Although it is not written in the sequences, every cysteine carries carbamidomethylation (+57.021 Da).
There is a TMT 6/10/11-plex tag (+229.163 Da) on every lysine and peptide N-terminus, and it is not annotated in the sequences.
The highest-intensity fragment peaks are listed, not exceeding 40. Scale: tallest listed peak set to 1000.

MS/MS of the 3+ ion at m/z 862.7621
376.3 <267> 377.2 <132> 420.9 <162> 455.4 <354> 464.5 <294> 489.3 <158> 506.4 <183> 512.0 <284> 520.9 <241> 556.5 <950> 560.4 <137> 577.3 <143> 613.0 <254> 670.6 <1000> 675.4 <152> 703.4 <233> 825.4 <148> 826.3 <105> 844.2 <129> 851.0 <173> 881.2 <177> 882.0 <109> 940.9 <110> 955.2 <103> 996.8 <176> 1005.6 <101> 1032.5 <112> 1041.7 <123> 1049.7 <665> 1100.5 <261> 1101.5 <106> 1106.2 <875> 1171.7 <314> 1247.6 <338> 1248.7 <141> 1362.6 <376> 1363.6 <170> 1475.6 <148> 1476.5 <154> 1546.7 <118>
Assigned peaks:
- y4, 506.4
- y5, 577.3
- y7, 825.4
- y9, 1100.5
- y10, 1247.6
- y11, 1362.6
- y12, 1475.6
- y13, 1546.7
- b4, 703.4
- b5²⁺, 420.9
- b6²⁺, 464.5
- b7²⁺, 520.9
- b8²⁺, 556.5
- b9²⁺, 613.0
- b10²⁺, 670.6
- b14²⁺, 955.2
- b15²⁺, 1005.6
- y4-NH3, 489.3
- y5-NH3, 560.4
- a4, 675.4
- y9+i, 1101.5
- y10+i, 1248.7
- y11+i, 1363.6
- y12+i, 1476.5
Leading candidate: FVNLHSLALDFCDFTAEMAR
Confidence: 0.99
Modified residues: only the fixed ones
Elemental formula: C113[13C]4H177N28[15N]O33S2
Calculated mass: 2585.2610 Da
Bond coverage: 12 of 19
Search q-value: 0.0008
Protein: F-box only protein 33 (FBXO33, Q7Z6M2)
Residues: 305-324
Protein's organism: Homo sapiens
Observed mass: 2585.264 Da

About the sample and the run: The specimen is from Homo sapiens. Experimental condition: material: cell line lysate. Digestion: trypsin. Run on Orbitrap Fusion, fragmented with CID. Fragment tolerance: 0.5 m/z.